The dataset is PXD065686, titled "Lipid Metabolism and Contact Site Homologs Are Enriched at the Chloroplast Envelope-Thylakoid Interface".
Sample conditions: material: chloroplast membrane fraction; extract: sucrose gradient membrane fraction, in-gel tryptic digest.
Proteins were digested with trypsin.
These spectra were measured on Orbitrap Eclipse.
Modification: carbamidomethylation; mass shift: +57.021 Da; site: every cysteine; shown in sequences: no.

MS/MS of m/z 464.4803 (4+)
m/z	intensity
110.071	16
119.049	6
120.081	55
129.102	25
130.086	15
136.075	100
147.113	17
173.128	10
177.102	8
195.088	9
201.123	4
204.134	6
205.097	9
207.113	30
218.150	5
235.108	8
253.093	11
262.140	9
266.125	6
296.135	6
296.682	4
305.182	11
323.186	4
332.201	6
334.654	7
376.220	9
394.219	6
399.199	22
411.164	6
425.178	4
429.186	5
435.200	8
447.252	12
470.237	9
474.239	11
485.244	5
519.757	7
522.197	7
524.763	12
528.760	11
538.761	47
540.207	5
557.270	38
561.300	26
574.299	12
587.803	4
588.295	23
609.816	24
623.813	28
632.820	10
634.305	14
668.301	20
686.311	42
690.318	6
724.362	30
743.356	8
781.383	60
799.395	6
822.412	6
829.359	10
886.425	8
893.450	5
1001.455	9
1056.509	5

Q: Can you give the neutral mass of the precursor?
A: 1853.892 Da, the result of (m/z minus 1.00728) times 4.

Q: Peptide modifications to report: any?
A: No, none.

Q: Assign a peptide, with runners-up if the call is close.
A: YAGHKPSIDSIESAHDK, 0.99

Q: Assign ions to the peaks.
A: imm H = 110.071; y(1)-H2O+ = 129.102; y(1)-NH3+ = 130.086; imm Y = 136.075; y(1)+ = 147.113; int SI-CO = 173.128; int GH = 195.088; int SI = 201.123; a(2)+ = 207.113; b(2)+ = 235.108; int HD = 253.093; y(2)+ = 262.140; int AGH = 266.125; int SAH = 296.135; int GHK = 323.186; y(6)-H2O++ = 334.654; int AGHK = 394.219; y(3)+ = 399.199; int SAHD = 411.164; int ESAH = 425.178; b(4)+ = 429.186; y(8)-NH3++ = 435.200; y(4)+ = 470.237; b(9)++ = 485.244; b(10)-H2O++ = 519.757; b(10)++ = 528.760; y(5)+ = 557.270; y(6)-H2O+ = 668.301; y(6)+ = 686.311; y(7)-H2O+ = 781.383; y(7)+ = 799.395; y(8)+ = 886.425; y(9)+ = 1001.455; b(10)+ = 1056.509
Looks chimeric with: FGYNAATGK/2 at m/z 464.73, with y(2)+ = 204.134; b(2)+ = 205.097; y(3)+ = 305.182; y(4)+ = 376.220; y(6)+ = 561.300; y(7)+ = 724.362